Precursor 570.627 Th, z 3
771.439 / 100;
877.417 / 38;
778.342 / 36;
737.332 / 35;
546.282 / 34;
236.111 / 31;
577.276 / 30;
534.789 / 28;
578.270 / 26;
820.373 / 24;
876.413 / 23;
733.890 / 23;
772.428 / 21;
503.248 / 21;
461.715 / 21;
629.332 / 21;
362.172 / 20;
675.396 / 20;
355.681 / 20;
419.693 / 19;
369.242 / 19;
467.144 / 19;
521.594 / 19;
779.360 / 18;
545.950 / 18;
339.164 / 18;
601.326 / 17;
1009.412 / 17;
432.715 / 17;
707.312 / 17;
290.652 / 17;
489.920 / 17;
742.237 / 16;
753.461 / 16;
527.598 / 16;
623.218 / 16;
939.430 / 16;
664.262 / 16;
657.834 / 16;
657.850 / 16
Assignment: [Carbamidomethyl]-WHQVETTPLREEK, 40%
Interpreted peaks:
771.44,y6
737.33,b5
820.37,b6-H2O
733.89,y12++
461.72,b7-NH3++
419.69,b6++
601.33,y10++
939.43,b7

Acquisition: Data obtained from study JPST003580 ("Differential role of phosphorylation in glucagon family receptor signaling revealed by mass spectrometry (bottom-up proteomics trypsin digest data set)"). Organism: Homo sapiens. Conditions of this sample: strain: FreeStyle 293-F; material: cells; treatment: vehicle (DMSO); time: 10 min. The peptides come from proteins digested with trypsin.